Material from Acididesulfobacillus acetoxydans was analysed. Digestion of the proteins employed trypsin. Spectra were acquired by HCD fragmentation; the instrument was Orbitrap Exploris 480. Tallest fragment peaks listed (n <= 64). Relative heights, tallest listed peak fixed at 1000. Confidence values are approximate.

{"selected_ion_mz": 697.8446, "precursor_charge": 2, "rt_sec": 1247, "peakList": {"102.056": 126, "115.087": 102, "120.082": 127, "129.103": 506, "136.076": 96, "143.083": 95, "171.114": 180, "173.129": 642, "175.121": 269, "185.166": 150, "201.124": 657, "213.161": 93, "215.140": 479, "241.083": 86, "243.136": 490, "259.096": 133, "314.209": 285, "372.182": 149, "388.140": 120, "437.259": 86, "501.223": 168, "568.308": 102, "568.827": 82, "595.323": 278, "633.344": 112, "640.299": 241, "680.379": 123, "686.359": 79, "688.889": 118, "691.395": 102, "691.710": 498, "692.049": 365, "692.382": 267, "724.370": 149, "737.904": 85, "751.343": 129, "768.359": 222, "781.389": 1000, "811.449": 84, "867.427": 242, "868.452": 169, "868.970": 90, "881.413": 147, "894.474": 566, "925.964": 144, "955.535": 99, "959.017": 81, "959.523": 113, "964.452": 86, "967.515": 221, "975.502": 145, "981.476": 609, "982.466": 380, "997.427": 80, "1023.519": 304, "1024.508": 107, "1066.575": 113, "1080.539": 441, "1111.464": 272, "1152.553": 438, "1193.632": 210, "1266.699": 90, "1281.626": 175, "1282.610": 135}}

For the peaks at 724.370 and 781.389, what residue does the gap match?
Here the gap is 57.019, a match for glycine (G) with its residue mass of 57.021.

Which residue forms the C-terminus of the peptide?
Arginine, i.e. R.

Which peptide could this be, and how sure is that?
IEEELGESAVYR, probability 99%

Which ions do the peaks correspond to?
mz,ion
175.121,y1
437.259,y3
595.323,y5
724.370,y6
781.389,y7
894.474,y8
1023.519,y9
1152.553,y10
243.136,b2
372.182,b3
501.223,b4
215.140,a2
388.140,internal-EEE
102.056,imm(E)
136.076,imm(Y)

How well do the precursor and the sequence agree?
From the calculated m/z, 697.8435, an error of +1.5 ppm follows.

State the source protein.
Enolase (eno, A0A8S0W6A8), residues 407 to 418.

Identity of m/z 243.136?
That's b2 at m/z 243.136, in other words the first 2 residues (IE), charge 1+.